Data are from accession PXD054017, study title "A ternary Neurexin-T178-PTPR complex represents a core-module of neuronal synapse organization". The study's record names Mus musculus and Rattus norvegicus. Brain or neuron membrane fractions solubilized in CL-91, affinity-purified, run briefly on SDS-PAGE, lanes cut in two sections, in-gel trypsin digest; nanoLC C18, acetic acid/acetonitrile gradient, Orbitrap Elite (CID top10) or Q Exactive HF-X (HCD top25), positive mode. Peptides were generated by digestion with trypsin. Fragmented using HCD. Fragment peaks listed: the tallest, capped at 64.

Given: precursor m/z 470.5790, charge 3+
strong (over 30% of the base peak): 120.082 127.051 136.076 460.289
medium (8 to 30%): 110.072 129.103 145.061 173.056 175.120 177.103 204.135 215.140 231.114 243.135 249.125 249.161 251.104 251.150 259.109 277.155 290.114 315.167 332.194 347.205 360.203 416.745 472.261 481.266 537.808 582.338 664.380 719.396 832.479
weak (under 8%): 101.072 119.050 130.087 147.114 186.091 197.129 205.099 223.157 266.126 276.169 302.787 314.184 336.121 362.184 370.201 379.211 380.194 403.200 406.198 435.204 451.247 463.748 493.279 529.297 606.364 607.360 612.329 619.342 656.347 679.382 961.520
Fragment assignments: y1 147.114 | y2 204.135 | y3 332.194 | y5 582.338 | y6 719.396 | y6 2+ 360.203 | y7 832.479 | y7 2+ 416.745 | y8 961.520 | y8 2+ 481.266 | y9 2+ 537.808 | y10 2+ 619.342 | b2 173.056 | b3 336.121 | y1-H2O 129.103 | y1-NH3 130.087 | y3-H2O 314.184 | y3-NH3 315.167 | y8-H2O 2+ 472.261 | y9-NH3 2+ 529.297 | a2 145.061 | internal-LE-CO 215.140 | internal-LH-CO 223.157 | internal-LE 243.135 | internal-YL-CO 249.161 | internal-LH 251.150 | internal-HQ 266.126 | internal-YL 277.155 | internal-ELH-H2O 362.184 | internal-IHQ 379.211 | internal-ELH 380.194 | internal-YLE 406.198 | internal-LELH 493.279 | imm(Q) 101.072 | imm(H) 110.072 | imm(Y) 136.076
Interpretation: GDYLELHIHQGK
Confidence: near certain
Monoisotopic mass: 1408.7099 Da
Matched intensity: 60%
Cleavages seen: 9 of 11
Observed mass: 1408.715 Da
Peptide ends: one end was not made by the enzyme